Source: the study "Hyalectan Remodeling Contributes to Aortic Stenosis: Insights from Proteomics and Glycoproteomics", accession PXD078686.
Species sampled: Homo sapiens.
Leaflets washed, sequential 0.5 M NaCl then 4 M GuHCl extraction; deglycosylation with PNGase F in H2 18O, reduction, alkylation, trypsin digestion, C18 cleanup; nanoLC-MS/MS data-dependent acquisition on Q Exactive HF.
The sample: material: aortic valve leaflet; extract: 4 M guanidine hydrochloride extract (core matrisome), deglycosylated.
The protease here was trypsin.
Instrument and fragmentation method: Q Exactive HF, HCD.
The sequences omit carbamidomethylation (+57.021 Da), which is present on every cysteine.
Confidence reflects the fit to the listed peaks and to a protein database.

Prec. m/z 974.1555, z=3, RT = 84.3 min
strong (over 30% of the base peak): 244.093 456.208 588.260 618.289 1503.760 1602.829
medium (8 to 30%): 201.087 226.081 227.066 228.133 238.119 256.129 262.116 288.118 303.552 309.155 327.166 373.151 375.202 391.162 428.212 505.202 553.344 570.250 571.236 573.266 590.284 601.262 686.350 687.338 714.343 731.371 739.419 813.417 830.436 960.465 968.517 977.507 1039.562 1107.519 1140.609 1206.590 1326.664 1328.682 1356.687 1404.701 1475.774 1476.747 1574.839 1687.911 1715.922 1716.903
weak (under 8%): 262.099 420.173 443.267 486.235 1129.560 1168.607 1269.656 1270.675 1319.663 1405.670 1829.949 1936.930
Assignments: int EA = 201.09, b_2-H2O = 226.08, b_2-NH3 = 227.07, int NL = 228.13, int PAS-H2O = 238.12, b_2 = 244.09, int PAS = 256.13, y_2 = 262.10, int FN = 262.12, int SAE = 288.12, int PASA = 327.17, b_3-H2O = 373.15, int FNL = 375.20, b_3 = 391.16, y_4 = 420.17, int PASAE = 456.21, b_4 = 505.20, y_6-H2O = 570.25, y_6-NH3 = 571.24, y_6 = 588.26, b_5-NH3 = 601.26, b_5 = 618.29, y_7 = 687.34, b_6-NH3 = 714.34, b_6 = 731.37, b_7-NH3 = 813.42, b_7 = 830.44, b_8-NH3 = 960.47, b_8 = 977.51, y_11 = 1140.61, y_12 = 1326.66, b_16 = 1936.93
Peptide: DQFNLIVFSTEATQWRPSLVPASAEN
Probability correct: 0.99
PTMs: none; Formula: C131H198N34O42; Precursor mass error: +1.5 ppm; Cleavages seen: 14 of 25; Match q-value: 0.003; Species: Homo sapiens; Observed mass: 2919.445 Da; Specificity: one end was not made by the enzyme; Order not shown by the fragments: D1-Q2, S9-Q14, P17-L19, P21-A22, S23-A24, E25-N26